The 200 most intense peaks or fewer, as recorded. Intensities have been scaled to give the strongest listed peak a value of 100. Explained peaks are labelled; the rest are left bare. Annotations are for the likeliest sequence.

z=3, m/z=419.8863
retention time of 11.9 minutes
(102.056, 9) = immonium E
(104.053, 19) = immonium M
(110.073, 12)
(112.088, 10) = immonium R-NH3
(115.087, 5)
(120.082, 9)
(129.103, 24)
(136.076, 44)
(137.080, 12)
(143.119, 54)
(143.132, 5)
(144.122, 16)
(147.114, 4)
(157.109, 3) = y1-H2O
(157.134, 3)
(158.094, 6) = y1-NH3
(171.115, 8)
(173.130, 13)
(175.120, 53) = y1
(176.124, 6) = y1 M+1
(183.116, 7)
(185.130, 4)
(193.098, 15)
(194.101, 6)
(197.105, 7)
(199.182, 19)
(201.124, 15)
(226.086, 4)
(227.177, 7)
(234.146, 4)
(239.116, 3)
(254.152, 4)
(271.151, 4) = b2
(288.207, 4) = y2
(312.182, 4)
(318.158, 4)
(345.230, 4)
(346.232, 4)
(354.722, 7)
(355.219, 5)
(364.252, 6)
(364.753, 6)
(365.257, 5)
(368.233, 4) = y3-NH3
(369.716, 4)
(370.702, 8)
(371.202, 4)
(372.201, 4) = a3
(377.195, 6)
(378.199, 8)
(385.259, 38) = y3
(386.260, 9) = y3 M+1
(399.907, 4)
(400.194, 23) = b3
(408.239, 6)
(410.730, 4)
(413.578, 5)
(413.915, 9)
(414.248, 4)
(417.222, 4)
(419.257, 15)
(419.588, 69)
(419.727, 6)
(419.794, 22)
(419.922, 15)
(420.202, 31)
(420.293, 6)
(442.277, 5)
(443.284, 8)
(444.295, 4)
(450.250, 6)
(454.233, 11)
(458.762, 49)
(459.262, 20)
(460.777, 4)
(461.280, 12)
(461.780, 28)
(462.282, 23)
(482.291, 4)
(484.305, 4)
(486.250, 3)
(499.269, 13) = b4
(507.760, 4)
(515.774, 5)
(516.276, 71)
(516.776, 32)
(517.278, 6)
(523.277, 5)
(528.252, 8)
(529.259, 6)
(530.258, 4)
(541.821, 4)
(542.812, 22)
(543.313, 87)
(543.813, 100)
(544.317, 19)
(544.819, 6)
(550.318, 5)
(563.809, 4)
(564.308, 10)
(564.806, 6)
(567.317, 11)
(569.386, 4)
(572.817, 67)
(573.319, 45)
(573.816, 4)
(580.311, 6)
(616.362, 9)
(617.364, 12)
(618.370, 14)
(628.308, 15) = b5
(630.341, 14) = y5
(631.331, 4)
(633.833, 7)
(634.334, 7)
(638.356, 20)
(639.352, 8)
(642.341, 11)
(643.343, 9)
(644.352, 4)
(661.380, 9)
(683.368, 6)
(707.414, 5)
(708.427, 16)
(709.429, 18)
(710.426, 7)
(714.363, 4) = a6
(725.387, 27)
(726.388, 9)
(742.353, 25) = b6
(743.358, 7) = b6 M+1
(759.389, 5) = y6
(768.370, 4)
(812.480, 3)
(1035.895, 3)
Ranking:
1. RNEVENMPLR [99%]
Modifications: none; Chemical formula: C51H88N18O17S; Mass error: +6.0 ppm; Measured neutral mass: 1256.637 Da

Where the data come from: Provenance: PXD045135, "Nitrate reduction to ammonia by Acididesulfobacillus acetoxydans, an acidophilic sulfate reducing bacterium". Sample from Acididesulfobacillus acetoxydans. The sample: strain: DSM 29876; material: cells; medium: anoxic basal medium with glycerol and yeast extract; time: mid-exponential phase; treatment: nitrate as electron acceptor (20 mM nitrate). Digestion was done with trypsin. Instrument used: Orbitrap Exploris 480. Fragmentation used: HCD.